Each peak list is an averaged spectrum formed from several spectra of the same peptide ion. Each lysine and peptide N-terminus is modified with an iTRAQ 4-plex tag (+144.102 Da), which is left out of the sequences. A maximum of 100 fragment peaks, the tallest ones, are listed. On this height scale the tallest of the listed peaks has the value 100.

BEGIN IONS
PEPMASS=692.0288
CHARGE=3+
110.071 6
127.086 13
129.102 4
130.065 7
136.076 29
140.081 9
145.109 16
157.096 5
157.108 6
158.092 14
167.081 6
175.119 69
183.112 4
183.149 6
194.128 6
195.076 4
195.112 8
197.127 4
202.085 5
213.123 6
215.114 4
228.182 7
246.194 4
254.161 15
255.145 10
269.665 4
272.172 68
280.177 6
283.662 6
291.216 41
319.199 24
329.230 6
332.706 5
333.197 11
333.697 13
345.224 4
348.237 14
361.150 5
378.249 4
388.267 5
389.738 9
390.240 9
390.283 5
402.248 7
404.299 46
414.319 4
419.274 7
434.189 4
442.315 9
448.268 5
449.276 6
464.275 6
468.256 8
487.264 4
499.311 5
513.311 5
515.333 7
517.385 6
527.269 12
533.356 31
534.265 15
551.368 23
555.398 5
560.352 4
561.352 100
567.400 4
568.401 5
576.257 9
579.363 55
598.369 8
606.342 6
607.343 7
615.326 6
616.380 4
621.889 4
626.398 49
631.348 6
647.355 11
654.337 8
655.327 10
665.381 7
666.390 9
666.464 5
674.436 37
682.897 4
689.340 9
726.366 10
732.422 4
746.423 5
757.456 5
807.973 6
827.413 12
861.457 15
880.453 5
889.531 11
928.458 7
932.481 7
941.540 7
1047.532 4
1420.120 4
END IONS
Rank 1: IM[+15.9949]EIVDAITTTAQSHQR (confidence 99%)
PTMs: oxidation on M2
Peak assignments: imm. H (110.071) | tag ion (145.109) | y1-H2O (157.108) | y1-NH3 (158.092) | y1 (175.119) | y4 (527.269) | b4 (647.355) | y5 (655.327) | y6 (726.366) | b5 (746.423) | y7 (827.413) | b6 (861.457) | y8 (928.458) | b7 (932.481)

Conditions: Species sampled: Plasmodium falciparum. The experiment used HCD for fragmentation.